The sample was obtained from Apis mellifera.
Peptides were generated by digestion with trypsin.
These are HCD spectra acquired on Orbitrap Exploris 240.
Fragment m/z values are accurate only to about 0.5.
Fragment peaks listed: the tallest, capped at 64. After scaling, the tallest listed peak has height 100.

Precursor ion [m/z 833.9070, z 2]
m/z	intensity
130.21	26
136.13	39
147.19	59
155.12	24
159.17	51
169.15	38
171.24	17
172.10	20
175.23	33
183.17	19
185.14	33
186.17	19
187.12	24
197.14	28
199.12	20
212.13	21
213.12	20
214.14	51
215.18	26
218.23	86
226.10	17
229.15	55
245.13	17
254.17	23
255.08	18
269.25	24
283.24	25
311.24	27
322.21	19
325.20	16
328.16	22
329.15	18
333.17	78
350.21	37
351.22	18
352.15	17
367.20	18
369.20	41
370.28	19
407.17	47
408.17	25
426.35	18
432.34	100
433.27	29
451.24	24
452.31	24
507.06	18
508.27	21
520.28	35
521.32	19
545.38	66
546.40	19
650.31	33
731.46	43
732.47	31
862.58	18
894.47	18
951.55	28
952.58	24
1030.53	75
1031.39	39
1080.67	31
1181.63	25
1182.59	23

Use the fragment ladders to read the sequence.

Taking the precursor at m/z 833.9070 with its charge of 2+, we get a neutral mass of 1665.799 Da.

y fragments, read from the C-terminus, starting with one water and one proton (19.018):
y1 147.19: +128.17 = K/Q
y2 218.23: +71.04 = A
y3 333.17: +114.94 = D
y4 432.34: +99.17 = V
y5 545.38: +113.04 = L/I
y6 731.46: +186.08 = W
y7 894.47: +163.01 = Y
y8 951.55: +57.08 = G
y9 1080.67: +129.12 = E
y10 1181.63: +100.96 = T
The gap from the last y ion to the whole peptide (MH+) is 485.18, which corresponds to residues left unassigned

b series from the N-terminal end, starting value H+ (1.007):
b2 214.14: +213.13 = tentatively G + R, or N + V, order unknown
b3 328.16: +114.02 = N

Given the precursor mass, the b ion at 328.16 and the y ion at 1181.63 break bonds that are 158.02 apart: tentatively A + S, or G + T, order unknown

Sequence with mass gaps: [gap 213.13]N[gap 158.02]TEGYWLVDA(K/Q). Mass does not tell L from I, so L stands for either.

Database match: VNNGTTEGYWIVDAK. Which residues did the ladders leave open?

Gap 213.13 -> VN (213.111)
Gap 158.02 -> GT (158.069)
Whole peptide: calculated 1665.800 Da, measured 1665.799.

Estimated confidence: 99%
Peaks accounted for: 130.21 is y1-NH3, 136.13 is imm(Y), 147.19 is y1, 159.17 is imm(W), 197.14 is b2-NH3, 214.14 is b2, 218.23 is y2, 311.24 is b3-NH3, 328.16 is b3, 333.17 is y3, 367.20 is b4-H2O, 432.34 is y4, 433.27 is y4 isotope, 545.38 is y5, 546.40 is y5 isotope, 731.46 is y6, 894.47 is y7, 951.55 is y8, 1080.67 is y9, 1181.63 is y10, 1182.59 is y10 isotope